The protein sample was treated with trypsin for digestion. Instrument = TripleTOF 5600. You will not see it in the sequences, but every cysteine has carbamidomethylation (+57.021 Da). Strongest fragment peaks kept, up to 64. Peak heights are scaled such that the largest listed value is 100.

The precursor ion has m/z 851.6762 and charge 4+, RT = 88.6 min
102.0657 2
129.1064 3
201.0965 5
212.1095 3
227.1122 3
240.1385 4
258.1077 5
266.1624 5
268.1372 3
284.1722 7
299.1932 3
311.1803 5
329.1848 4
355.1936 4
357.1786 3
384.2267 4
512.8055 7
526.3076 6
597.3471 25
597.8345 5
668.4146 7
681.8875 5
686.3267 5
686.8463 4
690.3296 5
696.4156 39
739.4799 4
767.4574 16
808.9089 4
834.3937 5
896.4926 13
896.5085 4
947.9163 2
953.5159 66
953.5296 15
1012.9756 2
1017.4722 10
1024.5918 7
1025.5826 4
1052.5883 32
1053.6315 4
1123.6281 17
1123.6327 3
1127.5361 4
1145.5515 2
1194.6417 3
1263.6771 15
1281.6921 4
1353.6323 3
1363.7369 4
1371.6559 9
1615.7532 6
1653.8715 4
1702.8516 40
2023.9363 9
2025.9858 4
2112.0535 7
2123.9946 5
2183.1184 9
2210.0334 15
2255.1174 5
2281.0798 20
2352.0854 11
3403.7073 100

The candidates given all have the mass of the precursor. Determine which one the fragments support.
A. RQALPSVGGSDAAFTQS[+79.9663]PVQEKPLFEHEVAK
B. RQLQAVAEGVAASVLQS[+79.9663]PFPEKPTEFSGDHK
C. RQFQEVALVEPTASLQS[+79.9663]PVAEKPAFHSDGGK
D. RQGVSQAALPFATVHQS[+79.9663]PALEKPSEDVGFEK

The answer is B. b and y ions matched in the spectrum: 1 for A, 23 for B, 0 for C and 0 for D.

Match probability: 98%
Fragment ions:
* 953.5159 = b9
* 696.4156 = b6
* 1052.5883 = b10
* 597.3471 = b5
* 2281.0798 = y20
* 1123.6281 = b11
* 767.4574 = b7
* 1263.6771 = b13-H2O
* 2210.0334 = y19
* 896.4926 = b8
* 2352.0854 = y21
* 1017.4722 = y9
* 2023.9363 = y17
* 2183.1184 = y20-H3PO4
* 1371.6559 = y12
* 1024.5918 = a10
* 284.1722 = y2
* 2112.0535 = b20-H2O
* 526.3076 = b4
* 1615.7532 = y14
* 597.8345 = b12 2+
* 686.3267 = y12 2+
* 266.1624 = y2-H2O
* 258.1077 = internal AEG
* 681.8875 = b14-H2O 2+
* 690.3296 = y6
* 329.1848 = internal VAAS
* 384.2267 = b7 2+
* 1127.5361 = y10-H2O
* 1281.6921 = b13
* 1363.7369 = b14-NH3
* 268.1372 = b2-NH3
* 357.1786 = internal VAEG
* 1194.6417 = b12
* 1353.6323 = y12-H2O
* 1145.5515 = y10